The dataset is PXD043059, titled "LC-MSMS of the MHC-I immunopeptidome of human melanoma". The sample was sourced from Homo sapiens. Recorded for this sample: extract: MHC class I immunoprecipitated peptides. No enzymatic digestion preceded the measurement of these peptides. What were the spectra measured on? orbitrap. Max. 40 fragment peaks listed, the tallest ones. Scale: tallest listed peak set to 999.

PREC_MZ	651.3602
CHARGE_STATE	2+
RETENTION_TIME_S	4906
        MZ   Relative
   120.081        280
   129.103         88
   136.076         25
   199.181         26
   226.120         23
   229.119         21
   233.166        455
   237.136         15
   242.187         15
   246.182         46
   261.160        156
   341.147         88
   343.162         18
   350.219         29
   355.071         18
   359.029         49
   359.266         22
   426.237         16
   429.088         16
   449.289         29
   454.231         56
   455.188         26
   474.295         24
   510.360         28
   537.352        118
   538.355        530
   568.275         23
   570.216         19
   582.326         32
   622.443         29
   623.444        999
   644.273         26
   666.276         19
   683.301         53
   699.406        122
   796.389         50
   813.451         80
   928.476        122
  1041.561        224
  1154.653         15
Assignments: 246.182 y(2)+; 359.266 y(3)+; 474.295 y(4)+; 699.406 y(6)+; 813.451 y(7)+; 928.476 y(8)+; 1041.561 y(9)+; 1154.653 y(10)+; 261.160 b(2)+; 233.166 a(2)+; 341.147 PQD internal; 343.162 IDN internal; 454.231 PQDL internal; 455.188 DNPQ internal; 582.326 PQDLK internal; 120.081 Imm-F
Assignment: FIIDNPQDLKV
Confidence: near certain, 99%
Modified residues: none | Precursor error: +2.4 ppm | Cleavages seen: 8 of 10 | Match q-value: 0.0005 | Taxon: Homo sapiens | Residues the ladder does not order: P6-Q7, K10-V11